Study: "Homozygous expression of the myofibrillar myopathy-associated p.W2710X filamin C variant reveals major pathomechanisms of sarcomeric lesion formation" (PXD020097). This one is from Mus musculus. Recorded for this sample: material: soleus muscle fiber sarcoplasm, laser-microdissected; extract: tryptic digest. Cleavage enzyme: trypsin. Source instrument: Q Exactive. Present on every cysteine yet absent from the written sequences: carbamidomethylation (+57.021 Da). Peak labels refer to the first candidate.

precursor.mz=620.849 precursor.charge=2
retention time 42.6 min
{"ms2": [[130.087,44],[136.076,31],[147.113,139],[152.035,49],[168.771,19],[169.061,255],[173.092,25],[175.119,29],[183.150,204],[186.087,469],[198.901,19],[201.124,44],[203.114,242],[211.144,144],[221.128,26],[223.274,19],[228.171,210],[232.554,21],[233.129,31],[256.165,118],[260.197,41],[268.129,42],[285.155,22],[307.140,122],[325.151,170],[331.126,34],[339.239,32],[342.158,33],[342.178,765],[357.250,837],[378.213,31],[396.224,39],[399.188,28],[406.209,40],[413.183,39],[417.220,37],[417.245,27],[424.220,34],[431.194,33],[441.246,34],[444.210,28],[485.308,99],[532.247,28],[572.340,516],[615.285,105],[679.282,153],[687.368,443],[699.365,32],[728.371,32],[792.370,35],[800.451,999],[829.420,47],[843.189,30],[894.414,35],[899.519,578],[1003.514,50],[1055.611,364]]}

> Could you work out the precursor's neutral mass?
Taking the proton mass 1.00728 off the m/z and then multiplying by 2 gives 1239.683 Da.

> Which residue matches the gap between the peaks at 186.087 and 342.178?
The peaks are 156.091 apart, matching lysine (K) with formylation with residue mass 156.090.

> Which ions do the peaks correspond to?
130.09 is y1-17, 147.11 is y1, 169.06 is b2-17, 183.15 is int. PI-28, 186.09 is b2, 211.14 is int. PI, 228.17 is int. K[+27.9949]V-28, 256.17 is int. K[+27.9949]V, 260.20 is y2, 285.16 is int. QK[+27.9949], 325.15 is b3-17, 331.13 is int. DSGA, 339.24 is y3-18, 342.18 is b3, 357.25 is y3, 424.22 is b4-17, 441.25 is b4, 485.31 is y5, 572.34 is y6, 687.37 is y7, 800.45 is y8, 899.52 is y9, 1055.61 is y10

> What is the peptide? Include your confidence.
1. GQK[+27.9949]VLDSGAPIK - good, 90%